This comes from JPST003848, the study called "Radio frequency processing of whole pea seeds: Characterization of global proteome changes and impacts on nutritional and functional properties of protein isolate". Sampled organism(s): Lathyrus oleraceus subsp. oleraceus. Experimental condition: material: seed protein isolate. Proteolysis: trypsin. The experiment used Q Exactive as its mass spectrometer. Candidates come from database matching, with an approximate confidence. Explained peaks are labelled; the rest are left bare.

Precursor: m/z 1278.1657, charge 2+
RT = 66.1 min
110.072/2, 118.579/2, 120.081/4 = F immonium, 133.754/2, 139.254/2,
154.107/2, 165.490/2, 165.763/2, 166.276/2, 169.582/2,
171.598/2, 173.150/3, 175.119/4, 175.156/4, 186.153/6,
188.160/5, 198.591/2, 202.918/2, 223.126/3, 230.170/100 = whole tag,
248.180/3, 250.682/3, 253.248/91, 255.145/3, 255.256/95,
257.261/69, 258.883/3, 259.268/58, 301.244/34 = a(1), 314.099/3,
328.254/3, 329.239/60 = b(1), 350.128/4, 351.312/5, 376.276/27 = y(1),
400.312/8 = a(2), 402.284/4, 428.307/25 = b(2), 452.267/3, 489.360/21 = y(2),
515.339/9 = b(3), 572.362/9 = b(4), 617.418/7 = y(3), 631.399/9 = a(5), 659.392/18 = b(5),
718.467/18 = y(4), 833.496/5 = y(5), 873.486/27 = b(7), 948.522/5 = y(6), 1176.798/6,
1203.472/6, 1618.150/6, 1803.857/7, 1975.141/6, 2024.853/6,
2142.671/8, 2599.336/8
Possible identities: {"[TMT6plex]-VVSGSVDQSDGSFLDDTQLK[TMT6plex]": "99%"}
Elemental formula: C104[13C]8H181N25[15N]2O40; Calculated monoisotopic mass: 2554.3168 Da; Error: +0.0 ppm; Backbone bonds with an ion: 12 of 19; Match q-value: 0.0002; Source protein: Ferredoxin (KIW84_074410, A0A9D4VU09); Position in protein: 110-129; Stretches of unproven order: V6-D7, Q8-L14